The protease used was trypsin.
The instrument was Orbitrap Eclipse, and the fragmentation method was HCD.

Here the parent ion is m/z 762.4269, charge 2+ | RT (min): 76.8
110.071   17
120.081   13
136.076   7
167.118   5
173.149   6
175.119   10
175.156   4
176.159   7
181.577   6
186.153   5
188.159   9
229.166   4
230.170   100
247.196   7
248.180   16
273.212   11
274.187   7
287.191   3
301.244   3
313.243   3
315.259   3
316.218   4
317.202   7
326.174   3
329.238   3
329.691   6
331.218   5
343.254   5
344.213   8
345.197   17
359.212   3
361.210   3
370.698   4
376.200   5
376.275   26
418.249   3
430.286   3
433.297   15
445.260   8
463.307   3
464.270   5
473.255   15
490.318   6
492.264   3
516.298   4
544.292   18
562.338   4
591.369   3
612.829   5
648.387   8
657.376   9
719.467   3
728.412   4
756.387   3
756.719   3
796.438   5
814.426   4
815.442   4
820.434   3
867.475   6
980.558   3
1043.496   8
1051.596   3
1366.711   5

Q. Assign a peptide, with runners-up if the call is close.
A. [TMT6plex]-NEAIASFEGK[TMT6plex] (99%)

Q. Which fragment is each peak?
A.
230.170: intact tag
376.275: y1
544.292: b3
473.255: b2
433.297: y2
120.081: imm. F
657.376: b4
344.213: b1
445.260: a2
867.475: y6
796.438: y5
516.298: a3
562.338: y3
728.412: b5
815.442: b6
316.218: a1
980.558: y7
1051.596: y8

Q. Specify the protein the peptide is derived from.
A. RUN and FYVE domain-containing protein 1 (Rufy1, Q8BIJ7), residues 485 to 494.

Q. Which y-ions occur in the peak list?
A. y1, y2, y3, y5, y6, y7 and y8.